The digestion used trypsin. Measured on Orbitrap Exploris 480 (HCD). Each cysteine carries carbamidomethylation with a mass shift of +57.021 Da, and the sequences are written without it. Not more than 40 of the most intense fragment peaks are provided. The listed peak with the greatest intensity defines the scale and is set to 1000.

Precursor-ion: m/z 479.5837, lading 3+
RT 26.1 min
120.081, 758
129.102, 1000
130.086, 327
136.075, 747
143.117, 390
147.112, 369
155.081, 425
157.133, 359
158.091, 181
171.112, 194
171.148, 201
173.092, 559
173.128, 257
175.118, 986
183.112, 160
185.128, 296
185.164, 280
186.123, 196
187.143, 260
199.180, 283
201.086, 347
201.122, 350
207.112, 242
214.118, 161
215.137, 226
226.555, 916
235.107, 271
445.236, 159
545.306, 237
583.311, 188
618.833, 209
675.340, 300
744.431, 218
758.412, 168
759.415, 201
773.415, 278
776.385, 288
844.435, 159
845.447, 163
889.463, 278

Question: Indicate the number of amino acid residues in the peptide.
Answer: A total of 13 residues.

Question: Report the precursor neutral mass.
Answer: The m/z less the proton mass (1.00728), all multiplied by 3, is 1435.729 Da.

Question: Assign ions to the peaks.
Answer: y1 at 175.118 | y6 at 675.340 | y7 at 776.385 | y8 at 889.463 | y8++ at 445.236 | y10++ at 583.311 | y11++ at 618.833 | b2 at 201.086 | y1-NH3 at 158.091 | a2 at 173.092 | immonium Y at 136.075

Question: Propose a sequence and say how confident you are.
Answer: AEAYILTKEEGGR (confidence 0.99)